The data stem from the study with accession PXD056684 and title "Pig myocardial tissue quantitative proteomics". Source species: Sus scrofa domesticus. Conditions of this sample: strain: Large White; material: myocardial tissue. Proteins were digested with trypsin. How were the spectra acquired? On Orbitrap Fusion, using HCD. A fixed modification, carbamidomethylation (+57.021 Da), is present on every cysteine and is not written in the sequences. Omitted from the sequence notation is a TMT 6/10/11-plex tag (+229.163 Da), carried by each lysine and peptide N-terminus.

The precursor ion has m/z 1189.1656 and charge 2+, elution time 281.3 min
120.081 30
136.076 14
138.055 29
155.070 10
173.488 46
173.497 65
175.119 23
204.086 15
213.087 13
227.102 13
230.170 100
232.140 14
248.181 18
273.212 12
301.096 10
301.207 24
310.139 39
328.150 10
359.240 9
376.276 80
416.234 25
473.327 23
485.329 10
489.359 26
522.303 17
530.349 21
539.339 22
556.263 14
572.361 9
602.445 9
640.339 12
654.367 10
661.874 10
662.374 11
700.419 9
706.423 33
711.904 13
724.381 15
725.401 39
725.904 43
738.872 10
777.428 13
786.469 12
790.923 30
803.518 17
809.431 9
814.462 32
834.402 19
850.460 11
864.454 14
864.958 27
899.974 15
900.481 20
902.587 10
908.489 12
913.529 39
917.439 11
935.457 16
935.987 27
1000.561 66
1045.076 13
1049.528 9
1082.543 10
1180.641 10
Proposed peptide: ADSTTETIAENIVSNILK (prob. 0.99)
Molecular formula: C97[13C]8H179N23[15N]2O36
Calculated monoisotopic mass: 2376.3154 Da
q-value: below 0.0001
Measured neutral mass: 2376.317 Da
Annotated peaks: 230.170 cleaved tag, 273.212 a1, 301.207 b1, 376.276 y1, 416.234 b2, 489.359 y2, 602.445 y3, 803.518 y5, 834.402 b6, 902.587 y6, 917.439 b7-H2O, 935.457 b7, 1180.641 p-NH3²⁺